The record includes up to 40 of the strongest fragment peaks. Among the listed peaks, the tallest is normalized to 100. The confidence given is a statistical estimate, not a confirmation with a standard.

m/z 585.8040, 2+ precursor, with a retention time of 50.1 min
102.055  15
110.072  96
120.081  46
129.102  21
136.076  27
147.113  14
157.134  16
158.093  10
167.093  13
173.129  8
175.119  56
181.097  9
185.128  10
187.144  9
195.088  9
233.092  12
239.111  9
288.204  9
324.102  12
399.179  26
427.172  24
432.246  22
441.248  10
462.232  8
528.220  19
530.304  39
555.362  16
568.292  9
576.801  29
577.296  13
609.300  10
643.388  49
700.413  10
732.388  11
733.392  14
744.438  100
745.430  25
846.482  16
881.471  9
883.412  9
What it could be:
1. [+27.9949]-GFGHTLGNALR (confidence 0.85)
2. something unlisted (confidence 0.15)
Molecular formula: C51H79N17O15; Measured neutral mass: 1169.593 Da
Ion assignments: y(1) (175.119) | y(2) (288.204) | y(5) (530.304) | y(6) (643.388) | y(7) (744.438) | y(8) 2+ (441.248) | b(2) (233.092) | b(4) (427.172) | b(5) (528.220) | b(9) (883.412) | y(1)-NH3 (158.093) | y(8)-H2O 2+ (432.246) | a(4) (399.179) | precursor-H2O 2+ (576.801) | precursor-NH3 2+ (577.296) | internal AL-CO (157.134) | internal GH-CO (167.093) | internal AL (185.128) | internal GH (195.088) | immonium H (110.072) | immonium F (120.081)

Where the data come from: Peptides were produced with trypsin as the protease.